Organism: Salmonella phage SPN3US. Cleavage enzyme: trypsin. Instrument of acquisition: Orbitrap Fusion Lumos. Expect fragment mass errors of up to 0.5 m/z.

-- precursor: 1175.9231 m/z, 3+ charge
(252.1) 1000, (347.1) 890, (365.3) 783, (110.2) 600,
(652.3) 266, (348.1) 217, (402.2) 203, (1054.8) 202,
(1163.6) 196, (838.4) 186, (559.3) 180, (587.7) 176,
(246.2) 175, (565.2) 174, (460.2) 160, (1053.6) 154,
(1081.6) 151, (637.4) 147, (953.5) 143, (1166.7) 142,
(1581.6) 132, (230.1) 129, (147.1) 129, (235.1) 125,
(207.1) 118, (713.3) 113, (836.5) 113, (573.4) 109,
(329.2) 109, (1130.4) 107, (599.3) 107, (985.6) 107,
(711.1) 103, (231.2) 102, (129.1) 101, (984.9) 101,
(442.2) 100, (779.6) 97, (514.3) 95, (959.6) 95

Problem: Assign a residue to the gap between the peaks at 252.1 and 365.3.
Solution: Delta = 113.2; match: leucine or isoleucine (L/I) (residue mass 113.1).

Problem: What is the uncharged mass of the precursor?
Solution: Neutral mass: 3524.747 Da; formula: (m/z − 1.00728) × 3.

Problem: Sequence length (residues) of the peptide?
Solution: Peptide length = 33 residues.

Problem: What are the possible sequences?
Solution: HNLPHNSLNFVFHGGSGSTAQEIKDSVSYGVVK (high, 99%)

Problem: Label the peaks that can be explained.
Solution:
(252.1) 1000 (b2), (347.1) 890 (b3-18), (365.3) 783 (b3), (110.2) 600 (H immonium),
(652.3) 266 (y6), (348.1) 217 (?), (402.2) 203 (y4), (1054.8) 202 (y30^3),
(1163.6) 196 (?), (838.4) 186 (y8), (559.3) 180 (?), (587.7) 176 (b10^2),
(246.2) 175 (y2), (565.2) 174 (y5), (460.2) 160 (?), (1053.6) 154 (y21^2),
(1081.6) 151 (y10), (637.4) 147 (b11^2), (953.5) 143 (y9), (1166.7) 142 (b22^2),
(1581.6) 132 (y30^2), (230.1) 129 (?), (147.1) 129 (y1), (235.1) 125 (b2-17),
(207.1) 118 (?), (713.3) 113 (b6), (836.5) 113 (b15^2), (573.4) 109 (?),
(329.2) 109 (?), (1130.4) 107 (y32^3), (599.3) 107 (b5), (985.6) 107 (?),
(711.1) 103 (b12^2), (231.2) 102 (?), (129.1) 101 (y1-18), (984.9) 101 (y20^2),
(442.2) 100 (?), (779.6) 97 (b13^2), (514.3) 95 (b9^2), (959.6) 95 (?)

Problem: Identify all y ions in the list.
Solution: y1, y2, y4, y5, y6, y8, y9, y10, y20, y21, y30 and y32.